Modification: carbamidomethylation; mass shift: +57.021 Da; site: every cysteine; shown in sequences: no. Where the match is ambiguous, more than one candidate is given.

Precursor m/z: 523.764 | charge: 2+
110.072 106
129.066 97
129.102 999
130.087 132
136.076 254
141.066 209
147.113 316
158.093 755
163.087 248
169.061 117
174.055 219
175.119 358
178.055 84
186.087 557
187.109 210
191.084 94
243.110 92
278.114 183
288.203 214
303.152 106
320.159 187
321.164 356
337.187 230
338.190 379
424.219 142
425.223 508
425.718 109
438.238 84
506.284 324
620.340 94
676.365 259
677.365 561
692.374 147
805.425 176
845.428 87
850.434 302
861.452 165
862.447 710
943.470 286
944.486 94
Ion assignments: 158.09 (a2) | 169.06 (b2-NH3) | 175.12 (y1) | 186.09 (b2) | 243.11 (b3) | 288.20 (y2) | 676.37 (y6) | 861.45 (y8)
Best hit: NAGQGTTELR, probability 99%
Modified residues: none
Elemental formula: C41H71N15O17
Intensity explained: 24%
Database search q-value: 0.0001
Stretches of unproven order: N1-A2, G5-E8

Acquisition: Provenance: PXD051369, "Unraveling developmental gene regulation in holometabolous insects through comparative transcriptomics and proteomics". Sample: Bombyx mori. Sample details: material: whole animal; time: egg, freshly laid (white); stage: egg. The proteins underwent trypsin digestion. The instrument in this experiment was Orbitrap Exploris 480; ions were fragmented by HCD.